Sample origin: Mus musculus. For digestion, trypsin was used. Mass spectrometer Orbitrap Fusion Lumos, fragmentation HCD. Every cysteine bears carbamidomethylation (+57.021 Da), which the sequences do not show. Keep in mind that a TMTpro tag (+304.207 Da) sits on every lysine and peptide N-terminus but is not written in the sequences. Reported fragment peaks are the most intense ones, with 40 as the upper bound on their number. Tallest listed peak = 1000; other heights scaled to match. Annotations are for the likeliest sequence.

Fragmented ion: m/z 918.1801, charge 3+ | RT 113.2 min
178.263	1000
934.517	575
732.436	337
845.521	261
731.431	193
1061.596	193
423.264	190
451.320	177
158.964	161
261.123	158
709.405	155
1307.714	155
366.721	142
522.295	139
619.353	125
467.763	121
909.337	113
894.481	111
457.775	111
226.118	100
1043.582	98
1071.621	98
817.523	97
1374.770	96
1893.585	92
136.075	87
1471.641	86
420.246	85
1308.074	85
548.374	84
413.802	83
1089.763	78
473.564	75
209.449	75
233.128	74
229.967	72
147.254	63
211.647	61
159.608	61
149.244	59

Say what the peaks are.
* 136.075 = imm(Y)
* 451.320 = y1
* 467.763 = y5^2
* 619.353 = b2
* 709.405 = y3
* 732.436 = b3
* 817.523 = a4
* 845.521 = b4
* 934.517 = y5
* 1043.582 = b6-H2O
* 1061.596 = b6
* 1307.714 = y8
* 1374.770 = b9

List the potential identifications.
1. WQLLSELEAAPYLPQEEK | very likely

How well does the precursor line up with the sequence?
theoretical_mz=918.1733; error=+7.4 ppm.

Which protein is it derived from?
General transcription factor 3C polypeptide 2 (Gtf3c2, Q8BL74), residues 333 to 350 (other genes whose proteins hold it: 1).

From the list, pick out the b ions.
b2, b3, b4, b6 and b9.